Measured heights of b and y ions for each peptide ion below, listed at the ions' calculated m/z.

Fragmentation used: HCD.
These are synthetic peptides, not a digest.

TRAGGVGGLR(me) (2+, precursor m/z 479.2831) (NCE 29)
[189.135,45] (y1), [258.156,19] (b2), [329.193,2] (b3), [385.219,3] (b9(2+)), [416.262,15] (y4), [428.759,12] (y9(2+)), [515.330,6] (y5), [542.305,3] (b6), [572.352,12] (y6), [599.326,3] (b7)
[629.373,31] (y7), [656.347,27] (b8), [700.410,100] (y8), [769.432,52] (b9)

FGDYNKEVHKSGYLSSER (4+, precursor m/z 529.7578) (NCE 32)
[175.119,11] (y1), [205.097,9] (b2), [239.616,3] (y4(2+)), [296.158,1] (y5(2+)), [304.162,5] (y2), [320.124,9] (b3), [391.194,28] (y3), [406.201,2] (y7(2+)), [478.226,100] (y4), [483.187,1] (b4)
[509.241,1] (b13(3+)), [513.764,9] (y9(2+)), [545.281,4] (y14(3+)), [582.294,15] (y10(2+)), [591.310,20] (y5), [599.636,12] (y15(3+)), [631.828,7] (y11(2+)), [637.978,15] (y16(3+)), [653.315,1] (b11(2+)), [656.985,17] (y17(3+))
[681.826,4] (b12(2+)), [696.349,10] (y12(2+)), [725.325,2] (b6), [754.373,4] (y6), [760.397,2] (y13(2+)), [763.357,6] (b13(2+)), [811.394,7] (y7), [817.418,9] (y14(2+)), [854.368,3] (b7), [898.427,16] (y8)
[898.950,2] (y15(2+)), [953.436,1] (b8), [1026.521,4] (y9), [1090.495,1] (b9)

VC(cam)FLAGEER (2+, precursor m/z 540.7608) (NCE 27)
[175.119,3] (y1), [260.106,57] (b2), [304.162,6] (y2), [407.175,20] (b3), [433.204,2] (y3), [490.226,26] (y4), [491.227,24] (y8(2+)), [520.259,4] (b4), [561.263,44] (y5), [591.296,2] (b5)
[674.347,37] (y6), [821.415,100] (y7), [981.446,10] (y8)

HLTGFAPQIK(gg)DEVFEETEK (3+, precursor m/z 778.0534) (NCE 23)
[147.113,23] (y1), [251.150,64] (b2), [352.198,7] (b3), [377.203,11] (y3), [426.722,15] (b8(2+)), [506.246,10] (y4), [556.288,22] (b5), [604.333,14] (b10(2+)), [627.325,95] (b6), [635.288,9] (y5)
[661.846,21] (b11(2+)), [684.320,28] (y10(2+)), [724.378,8] (b7), [726.367,7] (b12(2+)), [740.862,40] (y11(2+)), [775.902,8] (b13(2+)), [782.357,43] (y6), [852.436,51] (b8), [853.418,100] (y13(2+)), [881.425,27] (y7)
[888.936,12] (y14(2+)), [965.520,43] (b9), [978.479,8] (b16(2+)), [1010.468,26] (y8), [1041.505,75] (y17(2+)), [1093.524,14] (b18(2+)), [1098.047,9] (y18(2+)), [1125.495,65] (y9), [1367.633,27] (y10), [1480.717,9] (y11)